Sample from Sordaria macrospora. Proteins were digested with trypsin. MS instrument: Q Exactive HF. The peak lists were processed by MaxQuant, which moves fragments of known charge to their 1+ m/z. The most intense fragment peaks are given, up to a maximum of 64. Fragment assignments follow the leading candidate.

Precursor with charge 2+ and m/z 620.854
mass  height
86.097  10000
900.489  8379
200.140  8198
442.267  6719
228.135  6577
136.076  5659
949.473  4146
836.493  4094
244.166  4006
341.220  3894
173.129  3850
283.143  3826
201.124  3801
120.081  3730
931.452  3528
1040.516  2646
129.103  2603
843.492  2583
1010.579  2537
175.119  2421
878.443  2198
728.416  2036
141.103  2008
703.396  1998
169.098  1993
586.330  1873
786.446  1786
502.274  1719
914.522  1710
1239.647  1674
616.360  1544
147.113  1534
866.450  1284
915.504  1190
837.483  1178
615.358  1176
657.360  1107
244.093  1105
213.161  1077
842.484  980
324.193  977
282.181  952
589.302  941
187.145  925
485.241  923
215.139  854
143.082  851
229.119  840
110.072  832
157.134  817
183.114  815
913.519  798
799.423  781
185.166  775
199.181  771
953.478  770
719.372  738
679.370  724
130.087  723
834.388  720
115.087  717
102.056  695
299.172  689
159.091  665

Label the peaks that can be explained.
y1 at 147.11; y4 at 442.27; y5 at 589.30; y8 at 900.49; b2 at 228.14; b3 at 341.22; y1-H2O at 129.10; y1-NH3 at 130.09; y8-CH4SO at 836.49; b3-NH3 at 324.19; a2 at 200.14; L/I immonium at 86.10

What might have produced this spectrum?
NLIPTLM(ox)PPTK [confident, 98%]

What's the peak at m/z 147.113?
m/z: 147.113 | Ion: y1 | Description: the last residue (K), charge 1+

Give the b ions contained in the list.
b2 and b3.